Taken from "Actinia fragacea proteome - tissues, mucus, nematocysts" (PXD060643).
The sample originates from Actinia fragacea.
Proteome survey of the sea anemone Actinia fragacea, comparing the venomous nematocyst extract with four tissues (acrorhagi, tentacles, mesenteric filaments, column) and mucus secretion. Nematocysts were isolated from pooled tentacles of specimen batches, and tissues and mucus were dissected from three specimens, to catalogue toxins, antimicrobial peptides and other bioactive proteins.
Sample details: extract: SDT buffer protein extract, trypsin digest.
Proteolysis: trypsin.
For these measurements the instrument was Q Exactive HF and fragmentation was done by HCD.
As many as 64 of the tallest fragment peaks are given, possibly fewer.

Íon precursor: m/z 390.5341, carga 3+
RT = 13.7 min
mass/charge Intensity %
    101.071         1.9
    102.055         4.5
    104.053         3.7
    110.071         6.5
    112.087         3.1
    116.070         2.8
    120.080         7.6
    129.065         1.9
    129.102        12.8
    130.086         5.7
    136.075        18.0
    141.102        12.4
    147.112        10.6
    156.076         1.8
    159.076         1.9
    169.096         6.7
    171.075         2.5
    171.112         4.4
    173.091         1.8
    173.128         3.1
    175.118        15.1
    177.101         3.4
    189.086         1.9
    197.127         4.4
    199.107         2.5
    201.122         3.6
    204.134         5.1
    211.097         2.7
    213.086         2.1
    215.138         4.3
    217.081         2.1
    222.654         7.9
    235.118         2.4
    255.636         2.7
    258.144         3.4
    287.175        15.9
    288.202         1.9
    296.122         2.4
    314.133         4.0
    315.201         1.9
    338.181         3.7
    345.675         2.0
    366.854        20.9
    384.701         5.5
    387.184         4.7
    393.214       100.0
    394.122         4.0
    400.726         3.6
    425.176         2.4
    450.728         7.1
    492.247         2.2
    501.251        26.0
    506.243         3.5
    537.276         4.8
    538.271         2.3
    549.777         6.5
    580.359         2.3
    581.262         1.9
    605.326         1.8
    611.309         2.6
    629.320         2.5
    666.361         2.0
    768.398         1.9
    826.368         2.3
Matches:
1. APTDPDEIRR (confidence 99%)
Mods: none
Theoretical neutral mass: 1168.5836 Da
Explained intensity: 61%
Cleavages seen: 7 of 9
Protein match: Stress-induced-phosphoprotein 1 (LOC116296946, A0A6P8I070)
Position in protein: 487-496
Order not fixed by the main ion series: P5-D6, I8-R9
Fragment annotation:
- 393.21: y6^2
- 501.25: y8^2
- 366.85: y9^3
- 287.18: y4^2
- 175.12: y1
- 141.10: a2
- 222.65: y3^2
- 450.73: y7^2
- 169.10: b2
- 549.78: y9^2
- 384.70: y6-NH3^2
- 102.06: immonium E
- 171.11: int PT-CO
- 314.13: int PTD
- 112.09: immonium R-NH3
- 611.31: int PDEIR
- 199.11: int PT
- 296.12: int PTD-H2O
- 492.25: y8-H2O^2
- 217.08: int TD
- 213.09: int DP
- 768.40: y6-NH3
- 189.09: int TD-CO